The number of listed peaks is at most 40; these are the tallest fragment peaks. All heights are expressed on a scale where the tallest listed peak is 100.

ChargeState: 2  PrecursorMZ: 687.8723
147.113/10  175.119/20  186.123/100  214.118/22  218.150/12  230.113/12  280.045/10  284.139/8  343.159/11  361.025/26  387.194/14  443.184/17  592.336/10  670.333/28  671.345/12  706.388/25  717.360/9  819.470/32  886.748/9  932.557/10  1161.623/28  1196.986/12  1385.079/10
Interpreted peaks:
m/z 147.113: y1
m/z 218.150: y2
m/z 706.388: y6
m/z 819.470: y7
m/z 932.557: y8
m/z 1161.623: y10
m/z 214.118: b2
m/z 443.184: b4
m/z 186.123: a2
m/z 343.159: internal-NDI
Candidate: NVNDIINFNIAK
Est. probability: 99%
Modifications: none
Molecular formula: C61H99N17O19
Error: -0.2 ppm
Share of listed intensity explained: 60%
Backbone bonds with an ion: 6 of 11
Stretches of unproven order: N1-V2, N3-D4, N7-I10

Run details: Conditions of this sample: organism: Plasmodium falciparum. The sample was digested using trypsin. Fragmentation method: HCD.